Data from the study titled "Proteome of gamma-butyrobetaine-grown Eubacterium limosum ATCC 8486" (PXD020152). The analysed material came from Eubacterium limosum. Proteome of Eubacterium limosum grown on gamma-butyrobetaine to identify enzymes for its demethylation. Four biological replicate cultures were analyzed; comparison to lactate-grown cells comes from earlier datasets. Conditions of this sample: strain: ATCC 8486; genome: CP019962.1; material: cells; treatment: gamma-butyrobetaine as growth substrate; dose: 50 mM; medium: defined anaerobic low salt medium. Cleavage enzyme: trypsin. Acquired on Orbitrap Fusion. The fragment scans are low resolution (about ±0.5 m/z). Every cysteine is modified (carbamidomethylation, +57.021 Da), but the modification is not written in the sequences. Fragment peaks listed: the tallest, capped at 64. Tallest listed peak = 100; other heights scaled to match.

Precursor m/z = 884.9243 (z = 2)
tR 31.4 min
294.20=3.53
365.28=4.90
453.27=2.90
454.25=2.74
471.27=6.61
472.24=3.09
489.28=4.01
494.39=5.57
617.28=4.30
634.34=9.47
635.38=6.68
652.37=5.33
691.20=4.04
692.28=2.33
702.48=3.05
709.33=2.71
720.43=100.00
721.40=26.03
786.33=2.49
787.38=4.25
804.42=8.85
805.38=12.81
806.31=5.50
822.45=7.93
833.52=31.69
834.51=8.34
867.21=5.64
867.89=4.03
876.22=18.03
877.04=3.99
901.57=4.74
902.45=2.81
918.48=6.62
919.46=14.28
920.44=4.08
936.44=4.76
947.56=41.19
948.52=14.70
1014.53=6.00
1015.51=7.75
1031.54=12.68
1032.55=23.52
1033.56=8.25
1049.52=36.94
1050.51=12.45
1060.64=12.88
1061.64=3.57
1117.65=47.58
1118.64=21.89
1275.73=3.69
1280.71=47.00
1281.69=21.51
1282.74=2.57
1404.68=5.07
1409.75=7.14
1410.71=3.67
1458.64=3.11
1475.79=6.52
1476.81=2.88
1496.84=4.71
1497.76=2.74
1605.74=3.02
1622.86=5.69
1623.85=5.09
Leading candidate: TGNSEYGLNLPEEAFK (prob. 0.99)
Modifications: none; Chemical formula: C78H117N19O28; Intensity explained: 90%; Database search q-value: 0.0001
Interpreted peaks: y2 = 294.20 | y3 = 365.28 | y4 = 494.39 | y6 = 720.43 | y7 = 833.52 | y8 = 947.56 | y9 = 1060.64 | y10 = 1117.65 | y11 = 1280.71 | y12 = 1409.75 | y13 = 1496.84 | b5 = 489.28 | b6 = 652.37 | b7 = 709.33 | b8 = 822.45 | b9 = 936.44 | b10 = 1049.52 | b12 = 1275.73 | b13 = 1404.68 | b14 = 1475.79 | b15 = 1622.86 | y6-18 = 702.48 | b5-18 = 471.27 | b6-18 = 634.34 | b7-18 = 691.20 | b8-18 = 804.42 | b8-17 = 805.38 | b9-18 = 918.48 | b9-17 = 919.46 | b10-18 = 1031.54 | b10-17 = 1032.55 | b14-17 = 1458.64 | b15-17 = 1605.74 | p-18^2+ = 876.22 | y6 13C = 721.40 | b8-17 13C = 806.31 | b9-17 13C = 920.44 | y8 13C = 948.52 | b10-17 13C = 1033.56 | b10 13C = 1050.51 | y9 13C = 1061.64 | y10 13C = 1118.64 | y11 13C = 1281.69 | y12 13C = 1410.71 | b14 13C = 1476.81 | y13 13C = 1497.76 | b15 13C = 1623.85